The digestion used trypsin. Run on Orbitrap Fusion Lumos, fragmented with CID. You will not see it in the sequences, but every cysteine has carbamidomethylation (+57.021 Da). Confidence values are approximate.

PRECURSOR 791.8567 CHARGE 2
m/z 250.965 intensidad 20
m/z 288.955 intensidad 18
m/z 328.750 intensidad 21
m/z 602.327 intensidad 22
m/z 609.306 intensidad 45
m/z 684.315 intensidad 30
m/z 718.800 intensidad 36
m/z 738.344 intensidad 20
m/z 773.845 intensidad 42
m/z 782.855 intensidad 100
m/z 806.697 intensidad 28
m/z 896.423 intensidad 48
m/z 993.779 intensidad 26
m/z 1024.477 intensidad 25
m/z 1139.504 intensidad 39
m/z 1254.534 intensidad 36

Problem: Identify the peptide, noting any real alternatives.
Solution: SQLDDQSAETHSHK [0.99]

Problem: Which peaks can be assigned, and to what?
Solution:
- 782.855: precursor-H2O++
- 896.423: y8
- 609.306: y5
- 1139.504: y10
- 718.800: b13++
- 1254.534: y11
- 684.315: y12++
- 1024.477: y9
- 738.344: y6

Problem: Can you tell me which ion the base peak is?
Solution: m/z 782.855 represents precursor-H2O++, namely the whole peptide after loss of water.

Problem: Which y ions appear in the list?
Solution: y5, y6, y8, y9, y10, y11 and y12.

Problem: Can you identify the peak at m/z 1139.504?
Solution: Peak m/z 1139.504 -> y10: the last 10 residues (DQSAETHSHK), charge 1+.